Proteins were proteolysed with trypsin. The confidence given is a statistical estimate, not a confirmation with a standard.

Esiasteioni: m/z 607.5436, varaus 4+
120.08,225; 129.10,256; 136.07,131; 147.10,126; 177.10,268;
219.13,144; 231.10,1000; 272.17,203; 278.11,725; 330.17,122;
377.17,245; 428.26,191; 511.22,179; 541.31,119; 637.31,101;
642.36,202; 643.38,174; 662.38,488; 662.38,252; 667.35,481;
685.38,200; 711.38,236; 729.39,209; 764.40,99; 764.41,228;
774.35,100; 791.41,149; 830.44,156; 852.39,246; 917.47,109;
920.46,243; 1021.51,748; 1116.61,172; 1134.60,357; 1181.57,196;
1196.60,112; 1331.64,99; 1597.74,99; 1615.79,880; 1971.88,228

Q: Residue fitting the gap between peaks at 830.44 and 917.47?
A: The separation is 87.03, consistent with serine (S) at residue mass 87.03.

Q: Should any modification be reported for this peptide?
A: Yes. Present: oxidation on M12.

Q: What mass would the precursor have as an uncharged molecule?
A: Take the m/z, subtract 1.00728, multiply what remains by 4, and you get 2426.145 Da.

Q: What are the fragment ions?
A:
272.17	y2 +PR
428.26	y4 +GV
662.38	y6 +PH
791.41	y7 +E
920.46	y8 +E
1021.51	y9 +T
1134.60	y10 +I
1597.74	y14
541.31	b5
642.36	b6 +T
729.39	b7 +S
830.44	b8 +T
917.47	b9 +S
711.38	b7-H2O

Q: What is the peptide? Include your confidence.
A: RPSLSTSTSNDM[+15.9949]ITEEPHGVPR - 0.99